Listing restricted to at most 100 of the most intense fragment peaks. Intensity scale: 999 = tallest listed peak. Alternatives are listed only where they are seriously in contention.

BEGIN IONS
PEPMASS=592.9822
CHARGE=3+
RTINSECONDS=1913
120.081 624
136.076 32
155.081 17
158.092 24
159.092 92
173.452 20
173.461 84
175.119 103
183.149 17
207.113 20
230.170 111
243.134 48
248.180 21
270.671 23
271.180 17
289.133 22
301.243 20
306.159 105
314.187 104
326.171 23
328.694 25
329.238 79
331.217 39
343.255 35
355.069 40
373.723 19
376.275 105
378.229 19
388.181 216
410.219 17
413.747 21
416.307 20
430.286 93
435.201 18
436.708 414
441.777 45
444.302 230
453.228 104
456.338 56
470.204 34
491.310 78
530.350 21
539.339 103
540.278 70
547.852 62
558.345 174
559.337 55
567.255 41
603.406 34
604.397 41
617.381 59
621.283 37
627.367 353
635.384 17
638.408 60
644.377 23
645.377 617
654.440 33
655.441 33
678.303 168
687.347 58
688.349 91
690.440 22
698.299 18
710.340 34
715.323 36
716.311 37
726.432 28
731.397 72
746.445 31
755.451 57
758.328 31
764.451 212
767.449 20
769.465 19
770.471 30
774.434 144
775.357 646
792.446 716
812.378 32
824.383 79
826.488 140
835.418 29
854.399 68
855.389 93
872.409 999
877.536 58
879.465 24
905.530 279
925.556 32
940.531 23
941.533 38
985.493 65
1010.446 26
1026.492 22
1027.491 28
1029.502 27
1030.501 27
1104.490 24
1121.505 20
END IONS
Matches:
1) (+229.16)-VTQSFLPPGWEMR (very high, 99%)
PTMs: a TMT 6/10/11-plex tag on the N-terminus; Chemical formula: C79[13C]4H126N19[15N]O21S; Precursor mass error: +0.9 ppm; Explained intensity: 70%; Backbone bonds with an ion: 12 of 12; Species: Homo sapiens
Fragment ions: 175.12 y1 +R, 306.16 y2 +M, 435.20 y3 +E, 621.28 y4 +W, 678.30 y5 +G, 775.36 y6 +P, 388.18 y6++, 872.41 y7 +P, 436.71 y7++, 985.49 y8 +L, 329.24 b1 +(+229.16)-V, 430.29 b2 +T, 558.35 b3 +Q, 645.38 b4 +S, 792.45 b5 +F, 905.53 b6 +L, 158.09 y1-NH3, 289.13 y2-NH3, 758.33 y6-NH3, 854.40 y7-H2O, 855.39 y7-NH3, 627.37 b4-H2O, 774.43 b5-H2O, 301.24 a1, 530.35 a3, 617.38 a4, 764.45 a5, 877.54 a6, 155.08 PG internal, 470.20 PGWE internal, 567.26 PPGWE internal, 698.30 PPGWEM internal, 120.08 Imm-F, 159.09 Imm-W, 230.17 whole tag
Further peaks fit a co-eluting peptide: (+229.16)-TIPIDGNFFTYTR, charge 3, m/z 591.98; its peaks: 444.30 b2, 540.28 y4, 654.44 b4, 687.35 y5, 769.47 b5, 826.49 b6, 940.53 b7

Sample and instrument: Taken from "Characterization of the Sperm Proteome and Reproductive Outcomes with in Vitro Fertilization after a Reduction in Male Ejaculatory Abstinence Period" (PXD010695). Taxonomy: Homo sapiens. Sample conditions: material: sperm from semen; clinical group: normal. Protease used: trypsin. Spectra from Orbitrap Fusion, fragmentation method HCD.